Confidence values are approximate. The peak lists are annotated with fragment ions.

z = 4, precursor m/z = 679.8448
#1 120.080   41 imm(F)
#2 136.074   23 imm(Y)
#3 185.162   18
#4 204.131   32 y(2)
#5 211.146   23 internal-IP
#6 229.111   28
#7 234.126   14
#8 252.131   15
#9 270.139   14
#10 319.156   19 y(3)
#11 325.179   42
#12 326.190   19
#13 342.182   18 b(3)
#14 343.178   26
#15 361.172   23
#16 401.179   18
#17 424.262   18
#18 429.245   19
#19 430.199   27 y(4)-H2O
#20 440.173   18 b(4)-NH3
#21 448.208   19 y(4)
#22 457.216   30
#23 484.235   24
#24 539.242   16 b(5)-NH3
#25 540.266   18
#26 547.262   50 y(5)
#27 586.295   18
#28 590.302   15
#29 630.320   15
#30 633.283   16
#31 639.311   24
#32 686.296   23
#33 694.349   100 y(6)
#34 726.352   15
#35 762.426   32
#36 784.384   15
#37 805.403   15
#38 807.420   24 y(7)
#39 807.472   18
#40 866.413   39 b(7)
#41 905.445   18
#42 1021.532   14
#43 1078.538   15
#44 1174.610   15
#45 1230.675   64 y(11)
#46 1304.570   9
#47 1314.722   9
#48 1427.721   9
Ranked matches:
  NNIDVFYFSC(+57.02)LIPLNVLFVEDGK	0.90
Explained intensity: 45%
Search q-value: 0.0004
Protein: AP-2 complex subunit beta (AP2B1, P63010)
Observed mass: 2715.350 Da
Order taken from the database: N1-I3, D4-Y7, F8-I12, P13-V16, G22-K23

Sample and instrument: Organism(s): Homo sapiens. Digestion: trypsin. Spectra were acquired on TripleTOF 5600.